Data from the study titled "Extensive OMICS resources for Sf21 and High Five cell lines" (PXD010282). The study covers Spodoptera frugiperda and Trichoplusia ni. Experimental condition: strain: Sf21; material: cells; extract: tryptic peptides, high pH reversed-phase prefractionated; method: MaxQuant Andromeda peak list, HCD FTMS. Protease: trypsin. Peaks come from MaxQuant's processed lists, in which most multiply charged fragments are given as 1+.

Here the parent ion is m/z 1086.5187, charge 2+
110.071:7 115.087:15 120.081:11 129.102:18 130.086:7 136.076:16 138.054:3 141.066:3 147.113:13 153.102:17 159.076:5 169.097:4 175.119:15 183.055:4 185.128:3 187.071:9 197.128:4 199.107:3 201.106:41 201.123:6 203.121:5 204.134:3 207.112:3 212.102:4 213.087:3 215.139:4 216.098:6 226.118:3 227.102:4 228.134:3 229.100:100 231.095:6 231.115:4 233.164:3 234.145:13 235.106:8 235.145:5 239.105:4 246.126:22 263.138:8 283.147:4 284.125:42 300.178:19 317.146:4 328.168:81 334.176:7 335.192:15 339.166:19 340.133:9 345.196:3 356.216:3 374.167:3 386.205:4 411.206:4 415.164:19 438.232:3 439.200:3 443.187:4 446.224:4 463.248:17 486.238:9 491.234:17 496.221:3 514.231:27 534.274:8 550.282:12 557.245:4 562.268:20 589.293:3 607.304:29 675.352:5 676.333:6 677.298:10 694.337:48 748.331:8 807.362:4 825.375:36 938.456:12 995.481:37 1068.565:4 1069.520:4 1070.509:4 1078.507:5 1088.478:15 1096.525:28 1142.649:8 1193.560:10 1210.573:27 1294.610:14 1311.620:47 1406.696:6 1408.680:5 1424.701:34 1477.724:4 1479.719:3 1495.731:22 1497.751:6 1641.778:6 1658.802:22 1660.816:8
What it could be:
* GEPMVYALTNTGLMSGSQTSK - very high
Modified residues: none | Formula: C91H150N24O33S2 | Calculated mass: 2171.0239 Da | Mass error: -0.5 ppm | Cleavages seen: 19 of 20 | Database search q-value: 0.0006 | Protein match: Aladin (LOC118271610, A0A9R0ELQ7) | Location: 347-367 | Taxon: Spodoptera frugiperda | Measured neutral mass: 2171.023 Da
Annotation:
mz,ion
129.102,y1-H2O
130.086,y1-NH3
136.076,Y immonium
147.113,y1
159.076,a2
185.128,int. AL
187.071,b2
197.128,int. LT-H2O
199.107,int. EP-CO
201.106,int. PM-CO
203.121,int. MV-CO
207.112,int. YA-CO
215.139,int. LT
216.098,int. TN
227.102,int. EP
229.100,int. PM
231.115,int. MV
234.145,y2
235.106,int. YA
235.145,int. VY-CO
263.138,int. VY
284.125,b3
317.146,int. TNT
328.168,int. PMV
334.176,int. VYA
335.192,y3
374.167,int. TNTG
386.205,int. NTGL
415.164,b4
446.224,y4-NH3
463.248,y4
486.238,a5
491.234,int. PMVY
496.221,b5-H2O
514.231,b5
550.282,y5
562.268,int. PMVYA
589.293,y6-H2O
607.304,y6
675.352,int. PMVYAL
677.298,b6
694.337,y7
748.331,b7
807.362,y8-H2O
825.375,y8
938.456,y9
995.481,y10
1096.525,y11
1210.573,y12
1311.620,y13
1406.696,y14-H2O
1424.701,y14
1477.724,y15-H2O
1495.731,y15
1641.778,y16-NH3
1658.802,y16